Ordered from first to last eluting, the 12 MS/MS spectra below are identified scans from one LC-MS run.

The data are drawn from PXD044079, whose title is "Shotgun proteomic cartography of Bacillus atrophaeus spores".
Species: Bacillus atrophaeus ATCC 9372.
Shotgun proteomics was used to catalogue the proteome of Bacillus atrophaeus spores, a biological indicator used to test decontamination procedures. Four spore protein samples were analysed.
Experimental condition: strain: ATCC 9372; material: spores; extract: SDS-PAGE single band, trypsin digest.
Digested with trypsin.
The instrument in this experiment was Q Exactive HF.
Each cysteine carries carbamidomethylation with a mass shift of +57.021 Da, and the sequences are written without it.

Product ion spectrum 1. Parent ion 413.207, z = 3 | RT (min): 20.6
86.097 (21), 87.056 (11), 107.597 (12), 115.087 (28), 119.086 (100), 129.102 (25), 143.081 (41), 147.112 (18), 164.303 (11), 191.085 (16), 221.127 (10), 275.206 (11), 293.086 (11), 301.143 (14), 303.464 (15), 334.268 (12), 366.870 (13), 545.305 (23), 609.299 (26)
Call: AANEEATFEKK (90%)
Interpreted peaks: 147.11 y1; 275.21 y2; 143.08 b2; 129.10 y1-18; 115.09 a2; 87.06 N immonium

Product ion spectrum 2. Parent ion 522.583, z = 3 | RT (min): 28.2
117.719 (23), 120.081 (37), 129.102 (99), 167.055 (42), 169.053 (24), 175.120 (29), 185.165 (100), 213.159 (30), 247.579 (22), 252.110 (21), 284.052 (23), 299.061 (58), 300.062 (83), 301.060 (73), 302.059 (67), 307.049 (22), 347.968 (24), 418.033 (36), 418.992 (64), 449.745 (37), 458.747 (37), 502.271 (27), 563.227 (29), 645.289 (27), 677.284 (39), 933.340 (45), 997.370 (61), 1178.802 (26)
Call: IVVEKAEGEM(+15.99)CER (90%)
Interpreted peaks: 175.12 y1; 997.37 y8; 563.23 y9(2+); 677.28 y11(2+); 213.16 b2; 645.29 y11-64(2+); 185.17 a2

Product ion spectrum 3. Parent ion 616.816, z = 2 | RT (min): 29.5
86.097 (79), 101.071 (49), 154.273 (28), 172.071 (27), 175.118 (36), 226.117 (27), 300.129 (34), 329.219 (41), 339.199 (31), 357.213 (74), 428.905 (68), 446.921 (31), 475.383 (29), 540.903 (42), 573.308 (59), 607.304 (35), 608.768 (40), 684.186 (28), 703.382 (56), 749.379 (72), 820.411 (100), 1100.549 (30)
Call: GNQLAAASAASGSK (90%)
Interpreted peaks: 607.30 y7; 749.38 y9; 820.41 y10; 172.07 b2; 300.13 b3; 86.10 L/I immonium; 101.07 Q immonium

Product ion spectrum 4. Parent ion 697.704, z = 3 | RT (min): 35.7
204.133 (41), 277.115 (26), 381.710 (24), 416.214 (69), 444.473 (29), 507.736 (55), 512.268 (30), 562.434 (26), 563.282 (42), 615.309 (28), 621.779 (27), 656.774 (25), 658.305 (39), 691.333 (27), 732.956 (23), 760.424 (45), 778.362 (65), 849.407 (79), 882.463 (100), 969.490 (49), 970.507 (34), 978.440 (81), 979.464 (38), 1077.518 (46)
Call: NKEKPAHAFVSPGLAQPDGK (90%)
Interpreted peaks: 204.13 y2; 416.21 y4; 615.31 y6; 882.46 y9; 969.49 y10; 512.27 b9(2+)

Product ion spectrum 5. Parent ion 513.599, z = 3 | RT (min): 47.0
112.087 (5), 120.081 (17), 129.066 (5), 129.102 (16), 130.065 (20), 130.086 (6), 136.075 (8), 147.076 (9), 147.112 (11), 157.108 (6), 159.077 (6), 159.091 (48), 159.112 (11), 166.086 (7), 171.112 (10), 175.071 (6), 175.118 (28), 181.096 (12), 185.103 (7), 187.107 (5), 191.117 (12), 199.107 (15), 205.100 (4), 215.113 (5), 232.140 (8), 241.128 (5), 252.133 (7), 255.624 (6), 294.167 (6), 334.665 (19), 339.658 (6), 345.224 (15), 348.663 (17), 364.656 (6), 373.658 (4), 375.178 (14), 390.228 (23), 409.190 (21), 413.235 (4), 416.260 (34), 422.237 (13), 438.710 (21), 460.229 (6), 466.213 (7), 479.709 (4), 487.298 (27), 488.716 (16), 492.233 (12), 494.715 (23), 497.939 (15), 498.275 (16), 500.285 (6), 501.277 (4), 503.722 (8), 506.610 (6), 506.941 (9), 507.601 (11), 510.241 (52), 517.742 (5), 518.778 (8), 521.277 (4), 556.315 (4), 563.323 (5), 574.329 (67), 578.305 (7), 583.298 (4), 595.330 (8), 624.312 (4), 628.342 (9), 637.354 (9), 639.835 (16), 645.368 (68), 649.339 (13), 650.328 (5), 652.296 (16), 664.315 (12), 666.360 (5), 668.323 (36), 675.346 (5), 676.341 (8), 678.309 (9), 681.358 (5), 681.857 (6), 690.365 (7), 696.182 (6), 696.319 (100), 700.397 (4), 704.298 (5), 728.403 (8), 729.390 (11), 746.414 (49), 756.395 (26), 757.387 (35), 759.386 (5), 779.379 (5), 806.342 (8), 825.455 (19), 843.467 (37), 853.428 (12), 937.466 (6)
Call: RHDTWPTASAAIGR (99%)
Interpreted peaks: 175.12 y1; 232.14 y2; 345.22 y3; 416.26 y4; 487.30 y5; 574.33 y6; 645.37 y7; 746.41 y8; 843.47 y9; 422.24 y9(2+); 294.17 b2; 409.19 b3; 205.10 b3(2+); 510.24 b4; 255.62 b4(2+); 696.32 b5; 348.66 b5(2+); 157.11 y1-18; 215.11 y2-17; 556.32 y6-18; 628.34 y7-17; 728.40 y8-18; 729.39 y8-17; 825.46 y9-18; 413.24 y9-18(2+); 492.23 b4-18; 678.31 b5-18; 339.66 b5-18(2+); 438.71 b7-18(2+); 517.74 b9-18(2+); 668.32 a5; 159.08 AS internal; 171.11 IG internal; 181.10 PT-18 internal; 199.11 PT internal; 112.09 R-17 immonium; 159.09 W immonium

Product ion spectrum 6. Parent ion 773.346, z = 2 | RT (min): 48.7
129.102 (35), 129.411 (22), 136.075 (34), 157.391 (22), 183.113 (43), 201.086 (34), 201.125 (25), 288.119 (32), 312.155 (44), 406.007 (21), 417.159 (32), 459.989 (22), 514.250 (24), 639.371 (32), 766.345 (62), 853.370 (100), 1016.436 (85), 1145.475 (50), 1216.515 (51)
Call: ISEAEYSGYREGAN (90%)
Interpreted peaks: 766.35 y7; 853.37 y8; 1016.44 y9; 1145.48 y10; 1216.52 y11; 201.13 b2; 183.11 b2-18; 312.16 b3-18; 201.09 EA internal; 288.12 SEA internal; 417.16 SEAE internal; 136.08 Y immonium

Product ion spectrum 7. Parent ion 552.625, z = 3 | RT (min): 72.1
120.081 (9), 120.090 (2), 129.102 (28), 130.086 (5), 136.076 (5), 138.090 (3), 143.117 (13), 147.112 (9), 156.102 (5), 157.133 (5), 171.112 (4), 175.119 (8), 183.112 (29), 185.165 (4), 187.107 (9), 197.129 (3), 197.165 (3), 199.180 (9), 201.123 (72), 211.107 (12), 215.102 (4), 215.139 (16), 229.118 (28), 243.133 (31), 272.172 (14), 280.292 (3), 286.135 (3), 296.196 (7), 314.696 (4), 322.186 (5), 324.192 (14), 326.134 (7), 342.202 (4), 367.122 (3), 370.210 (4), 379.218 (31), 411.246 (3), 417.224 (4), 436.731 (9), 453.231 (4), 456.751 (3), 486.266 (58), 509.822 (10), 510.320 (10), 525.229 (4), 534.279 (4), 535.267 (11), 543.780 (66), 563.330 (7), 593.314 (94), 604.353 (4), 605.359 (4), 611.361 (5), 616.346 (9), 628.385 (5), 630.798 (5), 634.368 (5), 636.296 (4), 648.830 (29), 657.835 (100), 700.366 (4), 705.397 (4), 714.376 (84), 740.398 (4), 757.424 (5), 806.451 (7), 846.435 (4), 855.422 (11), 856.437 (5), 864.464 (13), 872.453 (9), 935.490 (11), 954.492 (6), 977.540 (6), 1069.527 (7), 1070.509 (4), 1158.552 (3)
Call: EVIEVDVDETVRPR (99%)
Interpreted peaks: 175.12 y1; 272.17 y2; 628.39 y5; 314.70 y5(2+); 757.42 y6; 379.22 y6(2+); 872.45 y7; 436.73 y7(2+); 486.27 y8(2+); 543.78 y9(2+); 593.31 y10(2+); 657.84 y11(2+); 714.38 y12(2+); 229.12 b2; 342.20 b3; 411.25 y3-17; 611.36 y5-17; 740.40 y6-17; 370.21 y6-18(2+); 855.42 y7-17; 954.49 y8-17; 1069.53 y9-17; 535.27 y9-17(2+); 648.83 y11-18(2+); 211.11 b2-18; 324.19 b3-18; 453.23 b4-18; 201.12 a2; 187.11 VD-28 internal; 215.10 VD internal; 215.14 IE-28 internal; 243.13 IE internal

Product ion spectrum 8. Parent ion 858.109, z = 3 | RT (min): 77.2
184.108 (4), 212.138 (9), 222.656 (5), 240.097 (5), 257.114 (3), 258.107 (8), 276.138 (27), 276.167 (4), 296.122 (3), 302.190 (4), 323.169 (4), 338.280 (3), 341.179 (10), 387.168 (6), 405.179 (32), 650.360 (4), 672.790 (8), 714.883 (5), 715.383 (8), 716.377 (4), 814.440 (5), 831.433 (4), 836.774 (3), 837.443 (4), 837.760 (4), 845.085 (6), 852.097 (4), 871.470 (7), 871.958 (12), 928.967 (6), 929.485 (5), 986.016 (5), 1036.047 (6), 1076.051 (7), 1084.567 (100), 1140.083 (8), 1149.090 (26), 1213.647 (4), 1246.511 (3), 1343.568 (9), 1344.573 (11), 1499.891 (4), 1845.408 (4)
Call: M(+15.99)KEPTLDEAIEGQQQVTVDRLR (90%)
Interpreted peaks: 222.66 y3(2+); 650.36 y11(2+); 714.88 y12(2+); 871.47 y15(2+); 928.97 y16(2+); 1036.05 y18(2+); 1084.57 y19(2+); 1149.09 y20(2+); 276.14 b2; 405.18 b3; 1076.05 y19-17(2+); 1140.08 y20-18(2+); 212.14 b2-64; 341.18 b3-64; 387.17 b3-18; 836.77 precursor-64(3+); 852.10 precursor-18(3+)

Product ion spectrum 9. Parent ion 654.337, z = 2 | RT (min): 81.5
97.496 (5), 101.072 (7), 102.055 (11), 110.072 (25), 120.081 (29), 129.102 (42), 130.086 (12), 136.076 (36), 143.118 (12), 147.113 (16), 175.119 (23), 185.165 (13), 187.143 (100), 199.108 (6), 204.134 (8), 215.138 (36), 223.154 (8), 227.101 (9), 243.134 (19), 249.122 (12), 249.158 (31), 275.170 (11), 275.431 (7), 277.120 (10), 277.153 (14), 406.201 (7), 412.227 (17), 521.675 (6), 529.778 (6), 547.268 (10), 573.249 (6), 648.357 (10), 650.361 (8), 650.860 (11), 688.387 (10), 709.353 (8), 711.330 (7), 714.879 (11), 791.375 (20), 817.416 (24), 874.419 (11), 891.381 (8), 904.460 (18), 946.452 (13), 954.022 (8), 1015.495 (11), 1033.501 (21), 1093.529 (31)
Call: TIFEEYLHAGK (99%)
Interpreted peaks: 147.11 y1; 204.13 y2; 275.17 y3; 412.23 y4; 688.39 y6; 817.42 y7; 946.45 y8; 1093.53 y9; 547.27 y9(2+); 215.14 b2; 1033.50 b8; 129.10 y1-18; 130.09 y1-17; 1015.50 b8-18; 187.14 a2; 249.16 YL-28 internal; 277.15 YL internal; 102.06 E immonium; 110.07 H immonium; 120.08 F immonium; 136.08 Y immonium

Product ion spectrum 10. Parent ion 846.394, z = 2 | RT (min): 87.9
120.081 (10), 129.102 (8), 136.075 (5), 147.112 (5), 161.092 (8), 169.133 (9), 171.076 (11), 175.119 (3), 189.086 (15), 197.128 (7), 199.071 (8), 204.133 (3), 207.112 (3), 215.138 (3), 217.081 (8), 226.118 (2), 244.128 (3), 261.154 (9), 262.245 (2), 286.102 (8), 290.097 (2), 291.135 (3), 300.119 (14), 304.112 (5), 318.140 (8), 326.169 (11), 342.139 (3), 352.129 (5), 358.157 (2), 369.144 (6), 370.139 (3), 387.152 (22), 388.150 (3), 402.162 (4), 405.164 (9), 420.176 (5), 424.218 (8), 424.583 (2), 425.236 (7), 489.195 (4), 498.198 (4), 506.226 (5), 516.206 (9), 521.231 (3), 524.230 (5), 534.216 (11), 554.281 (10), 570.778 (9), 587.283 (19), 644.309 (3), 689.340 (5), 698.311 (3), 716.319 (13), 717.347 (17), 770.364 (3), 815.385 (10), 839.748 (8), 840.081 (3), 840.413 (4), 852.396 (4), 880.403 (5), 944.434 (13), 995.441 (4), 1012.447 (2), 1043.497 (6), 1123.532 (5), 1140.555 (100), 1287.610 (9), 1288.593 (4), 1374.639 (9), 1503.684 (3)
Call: TSESFPVEVEYYNK (99%)
Interpreted peaks: 147.11 y1; 261.15 y2; 424.22 y3; 587.28 y4; 716.32 y5; 815.39 y6; 944.43 y7; 1043.50 y8; 1140.56 y9; 570.78 y9(2+); 1287.61 y10; 644.31 y10(2+); 1374.64 y11; 1503.68 y12; 189.09 b2; 405.16 b4; 129.10 y1-18; 244.13 y2-17; 698.31 y5-18; 1123.53 y9-17; 171.08 b2-18; 300.12 b3-18; 387.15 b4-18; 534.22 b5-18; 161.09 a2; 169.13 PV-28 internal; 197.13 PV internal; 199.07 SE-18 internal; 217.08 SE internal; 286.10 SES-18 internal; 304.11 SES internal; 326.17 PVE internal; 358.16 EVE internal; 425.24 PVEV internal; 554.28 PVEVE internal; 120.08 F immonium; 136.08 Y immonium

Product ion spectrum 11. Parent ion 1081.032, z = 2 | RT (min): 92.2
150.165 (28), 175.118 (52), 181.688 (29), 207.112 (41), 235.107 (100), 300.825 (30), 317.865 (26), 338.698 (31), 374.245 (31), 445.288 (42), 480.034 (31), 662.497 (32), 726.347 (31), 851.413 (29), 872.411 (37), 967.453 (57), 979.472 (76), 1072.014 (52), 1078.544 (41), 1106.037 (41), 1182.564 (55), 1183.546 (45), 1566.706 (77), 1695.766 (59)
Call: VKTHEMEDLVNTFENQVK (90%)
Interpreted peaks: 374.25 y3; 979.47 y8; 1078.54 y9; 1566.71 y13; 1695.77 y14; 967.45 y16(2+); 726.35 b6; 1182.56 b10; 1072.01 precursor-18(2+)

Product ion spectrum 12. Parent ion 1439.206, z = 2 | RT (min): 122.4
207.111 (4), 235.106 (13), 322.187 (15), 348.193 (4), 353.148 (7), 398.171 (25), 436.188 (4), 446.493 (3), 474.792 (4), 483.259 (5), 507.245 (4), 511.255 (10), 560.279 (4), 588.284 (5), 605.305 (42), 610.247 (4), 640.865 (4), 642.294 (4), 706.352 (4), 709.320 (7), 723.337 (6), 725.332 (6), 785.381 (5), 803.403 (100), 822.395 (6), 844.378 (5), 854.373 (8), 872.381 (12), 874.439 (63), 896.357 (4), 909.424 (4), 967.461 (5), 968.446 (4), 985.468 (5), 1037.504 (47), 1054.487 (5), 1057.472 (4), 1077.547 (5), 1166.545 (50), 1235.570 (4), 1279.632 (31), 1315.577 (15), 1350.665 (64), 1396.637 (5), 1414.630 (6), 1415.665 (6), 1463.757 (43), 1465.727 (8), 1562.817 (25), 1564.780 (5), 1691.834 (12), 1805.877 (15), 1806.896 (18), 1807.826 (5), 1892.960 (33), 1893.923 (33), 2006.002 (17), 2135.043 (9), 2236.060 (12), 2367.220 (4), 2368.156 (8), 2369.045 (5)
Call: YAYIMTELSNEVIALEYAPTPGEFR (99%)
Interpreted peaks: 322.19 y2; 605.31 y5; 706.35 y6; 803.40 y7; 874.44 y8; 1037.50 y9; 1166.55 y10; 1279.63 y11; 1350.67 y12; 1463.76 y13; 1562.82 y14; 1691.83 y15; 1805.88 y16; 1892.96 y17; 2006.00 y18; 2135.04 y19; 235.11 b2; 398.17 b3; 511.26 b4; 642.29 b5; 872.38 b7; 985.47 b8; 1315.58 b11; 1414.63 b12; 588.28 y5-17; 785.38 y7-18; 725.33 b6-18; 854.37 b7-18; 967.46 b8-18; 1054.49 b9-18; 1396.64 b12-18; 207.11 a2; 483.26 a4; 348.19 AYI internal